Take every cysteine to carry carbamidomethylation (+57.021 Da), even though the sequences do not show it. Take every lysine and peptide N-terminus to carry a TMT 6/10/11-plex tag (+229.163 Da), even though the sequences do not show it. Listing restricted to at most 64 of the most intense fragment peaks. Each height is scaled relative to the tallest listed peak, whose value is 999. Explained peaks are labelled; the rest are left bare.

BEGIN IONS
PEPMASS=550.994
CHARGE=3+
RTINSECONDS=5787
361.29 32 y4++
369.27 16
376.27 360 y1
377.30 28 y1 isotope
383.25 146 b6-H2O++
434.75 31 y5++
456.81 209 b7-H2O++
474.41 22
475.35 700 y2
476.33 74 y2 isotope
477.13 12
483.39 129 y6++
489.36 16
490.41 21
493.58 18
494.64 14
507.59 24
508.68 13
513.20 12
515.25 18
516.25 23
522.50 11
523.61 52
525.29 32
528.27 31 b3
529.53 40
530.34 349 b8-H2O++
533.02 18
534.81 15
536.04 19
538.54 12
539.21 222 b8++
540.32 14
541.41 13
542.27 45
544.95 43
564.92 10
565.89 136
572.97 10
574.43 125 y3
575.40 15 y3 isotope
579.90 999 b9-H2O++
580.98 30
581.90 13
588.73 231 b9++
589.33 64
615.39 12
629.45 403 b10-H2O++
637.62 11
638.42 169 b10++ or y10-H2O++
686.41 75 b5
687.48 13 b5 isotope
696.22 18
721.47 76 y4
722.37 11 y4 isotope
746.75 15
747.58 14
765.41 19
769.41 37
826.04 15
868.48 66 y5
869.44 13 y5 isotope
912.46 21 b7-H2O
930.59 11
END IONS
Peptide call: QVAGTPM(ox)FVVK [high]
Mods: oxidation on M7; Molecular formula: C70[13C]8H129N15[15N]2O19S; Matched intensity: 83%; Bonds covered: 7 of 10; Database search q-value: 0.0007; Protein: Elongation factor 2 (EEF2, P13639); Position in protein: 775-785; Peptide ends: one end was not made by the enzyme; Order taken from the database: Q1-A3, G4-T5

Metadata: Sampled organism(s): Homo sapiens. Sample conditions: run type: fraction series; strain: Jurkat; material: cells; health: T-cell acute lymphoblastic leukemia cell line; time: 4 hours; tmt channels: vehicle (DMSO) x3, ALV1 1 µM, ALV2 1 µM; fraction: 5. enzyme=trypsin. The instrument in this experiment was Orbitrap Fusion Lumos; ions were fragmented by CID. The fragment scans are low resolution (about ±0.5 m/z).